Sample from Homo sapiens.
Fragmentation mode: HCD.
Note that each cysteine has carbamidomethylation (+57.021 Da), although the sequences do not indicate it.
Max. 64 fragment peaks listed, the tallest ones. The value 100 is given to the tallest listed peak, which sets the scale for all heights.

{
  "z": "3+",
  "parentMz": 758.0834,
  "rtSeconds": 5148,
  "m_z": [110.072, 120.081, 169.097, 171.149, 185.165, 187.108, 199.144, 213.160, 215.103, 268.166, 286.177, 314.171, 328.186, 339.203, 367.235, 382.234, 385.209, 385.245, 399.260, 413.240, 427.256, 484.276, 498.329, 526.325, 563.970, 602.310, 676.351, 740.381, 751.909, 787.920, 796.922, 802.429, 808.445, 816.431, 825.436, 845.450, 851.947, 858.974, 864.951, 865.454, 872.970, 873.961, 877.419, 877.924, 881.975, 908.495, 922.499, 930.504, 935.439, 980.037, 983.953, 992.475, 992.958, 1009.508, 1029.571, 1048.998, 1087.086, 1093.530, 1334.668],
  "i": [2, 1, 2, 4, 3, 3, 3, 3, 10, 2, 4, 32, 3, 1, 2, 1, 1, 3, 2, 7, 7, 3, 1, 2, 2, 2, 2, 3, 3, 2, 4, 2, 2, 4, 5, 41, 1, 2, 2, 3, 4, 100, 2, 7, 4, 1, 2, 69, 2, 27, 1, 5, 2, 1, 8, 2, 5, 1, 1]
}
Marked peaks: 171.15 (VV-CO internal), 185.17 (VL-CO internal), 187.11 (a2), 199.14 (VV internal), 213.16 (VL internal), 215.10 (b2), 268.17 (LGP internal), 286.18 (a3), 314.17 (b3), 339.20 (PIQ internal), 367.24 (VLGP internal), 385.25 (a4), 413.24 (b4), 427.26 (DVVL internal), 498.33 (a5), 526.33 (b5), 676.35 (y11 2+), 740.38 (y12 2+), 787.92 (y13-H2O 2+), 796.92 (y13 2+), 845.45 (y14 2+), 864.95 (y15-H2O 2+), 865.45 (y15-NH3 2+), 873.96 (y15 2+), 930.50 (y16 2+), 980.04 (y17 2+), 992.48 (y8-NH3), 1009.51 (y8), 1029.57 (y18 2+), 1087.09 (y19 2+), 1093.53 (y9-NH3), 1334.67 (y11-NH3)
Candidate sequences: {"VDVVLGPIQLQTPPRREEEP": "99%"}
Modifications: none; Calculated monoisotopic mass: 2271.2223 Da; Intensity explained: 85%; Protein match: Scavenger receptor cysteine-rich domain-containing protein DMBT1 (DMBT1, Q9UGM3); Protein's organism: Homo sapiens